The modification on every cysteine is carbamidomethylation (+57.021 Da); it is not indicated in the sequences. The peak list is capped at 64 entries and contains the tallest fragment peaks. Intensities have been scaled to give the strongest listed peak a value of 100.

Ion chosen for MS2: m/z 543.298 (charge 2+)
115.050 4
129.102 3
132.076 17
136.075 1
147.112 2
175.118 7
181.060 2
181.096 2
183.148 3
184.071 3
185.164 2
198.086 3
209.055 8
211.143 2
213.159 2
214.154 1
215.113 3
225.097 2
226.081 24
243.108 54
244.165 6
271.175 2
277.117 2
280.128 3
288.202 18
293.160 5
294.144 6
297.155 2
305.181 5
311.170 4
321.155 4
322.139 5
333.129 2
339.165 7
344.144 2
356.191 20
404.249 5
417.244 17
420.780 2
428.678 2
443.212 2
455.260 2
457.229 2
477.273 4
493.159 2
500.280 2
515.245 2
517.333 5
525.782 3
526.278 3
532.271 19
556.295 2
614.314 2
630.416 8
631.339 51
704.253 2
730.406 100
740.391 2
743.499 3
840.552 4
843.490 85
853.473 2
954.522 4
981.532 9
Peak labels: {"175.118": "y1", "288.202": "y2", "417.244": "y3", "532.271": "y4", "631.339": "y5", "730.406": "y6", "843.490": "y7", "243.108": "b2", "356.191": "b3", "455.260": "b4", "271.175": "y2-NH3", "515.245": "y4-NH3", "614.314": "y5-NH3", "954.522": "y8-NH3", "477.273": "y8-H2O++", "225.097": "b2-H2O", "226.081": "b2-NH3", "339.165": "b3-NH3", "215.113": "a2", "185.164": "internal IV-CO", "213.159": "internal IV", "344.144": "internal VDE", "443.212": "internal VVDE", "457.229": "internal VDEI"}
Proposed peptide: NQIVVDEIR (almost certain)
Formula: C46H80N14O16 | Intensity explained: 75% | Taxon: Mus musculus | Measured neutral mass: 1084.581 Da | Cleavage: one end was not made by the enzyme

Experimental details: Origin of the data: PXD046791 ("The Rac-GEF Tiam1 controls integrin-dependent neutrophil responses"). The sample was sourced from Mus musculus. Sample details: material: neutrophils; treatment: fMLP; bait GST-Rac1-G15A; extract: GST-Rac1-G15A pull-down, high-pH reversed-phase fractions. Digestion was done with trypsin. Instrument: Orbitrap Fusion Lumos (fragmentation by HCD).